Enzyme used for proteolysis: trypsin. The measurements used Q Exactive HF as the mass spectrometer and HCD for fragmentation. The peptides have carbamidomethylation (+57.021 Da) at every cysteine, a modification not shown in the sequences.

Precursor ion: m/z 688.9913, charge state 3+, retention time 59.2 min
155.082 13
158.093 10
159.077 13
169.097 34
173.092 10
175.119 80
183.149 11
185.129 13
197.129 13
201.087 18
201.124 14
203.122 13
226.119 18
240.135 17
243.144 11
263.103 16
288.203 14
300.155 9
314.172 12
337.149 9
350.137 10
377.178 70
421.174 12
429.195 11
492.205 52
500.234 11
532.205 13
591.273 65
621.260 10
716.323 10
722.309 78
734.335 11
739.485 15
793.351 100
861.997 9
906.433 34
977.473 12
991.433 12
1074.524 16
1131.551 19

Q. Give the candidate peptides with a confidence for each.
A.
#1 ASFDAELAEGPALAMVDSDR (confidence 0.99)

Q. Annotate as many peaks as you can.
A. 155.082: GP internal, 158.093: y1-NH3, 159.077: b2, 169.097: PA internal, 173.092: AE-CO internal, 175.119: y1, 185.129: LA internal, 201.087: AE internal, 226.119: GPA internal, 263.103: FD internal, 314.172: AEL internal, 350.137: SFD internal, 377.178: y3, 421.174: b4, 429.195: DAEL internal, 492.205: b5, 591.273: y5, 621.260: b6, 716.323: b7-H2O, 722.309: y6, 734.335: b7, 793.351: y7, 906.433: y8, 977.473: y9, 991.433: b10, 1074.524: y10, 1131.551: y11

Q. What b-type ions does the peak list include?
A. b2, b4, b5, b6, b7 and b10.

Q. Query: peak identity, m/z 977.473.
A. The ion y9 gives the peak at m/z 977.473; it corresponds to the last 9 residues (ALAMVDSDR), charge 1+.

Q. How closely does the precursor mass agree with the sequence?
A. The error is +2.5 ppm relative to the theoretical m/z of 688.9896.